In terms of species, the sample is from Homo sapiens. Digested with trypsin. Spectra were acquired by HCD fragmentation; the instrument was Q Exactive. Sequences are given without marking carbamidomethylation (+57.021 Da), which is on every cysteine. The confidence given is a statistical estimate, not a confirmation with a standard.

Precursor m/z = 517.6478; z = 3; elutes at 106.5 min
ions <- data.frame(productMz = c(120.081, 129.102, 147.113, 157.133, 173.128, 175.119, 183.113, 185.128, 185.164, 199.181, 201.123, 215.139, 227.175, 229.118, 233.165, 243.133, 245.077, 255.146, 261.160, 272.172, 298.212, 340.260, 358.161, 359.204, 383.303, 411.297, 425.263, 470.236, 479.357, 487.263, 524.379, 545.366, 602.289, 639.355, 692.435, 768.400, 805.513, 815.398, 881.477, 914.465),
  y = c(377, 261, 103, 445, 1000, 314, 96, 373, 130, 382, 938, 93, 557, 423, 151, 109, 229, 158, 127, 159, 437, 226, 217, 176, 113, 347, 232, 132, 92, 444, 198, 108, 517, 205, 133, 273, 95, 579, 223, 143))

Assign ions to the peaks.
{"175.119": "y1", "272.172": "y2", "359.204": "y3", "487.263": "y4", "602.289": "y5", "815.398": "y8", "914.465": "y9", "185.128": "b2", "298.212": "b3", "411.297": "b4", "524.379": "b5", "255.146": "y2-NH3", "470.236": "y4-NH3", "157.133": "a2", "383.303": "a4", "340.260": "int LLL"}

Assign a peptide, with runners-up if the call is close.
ALLLLLVGGVDQSPR 0.99

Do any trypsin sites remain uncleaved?
None.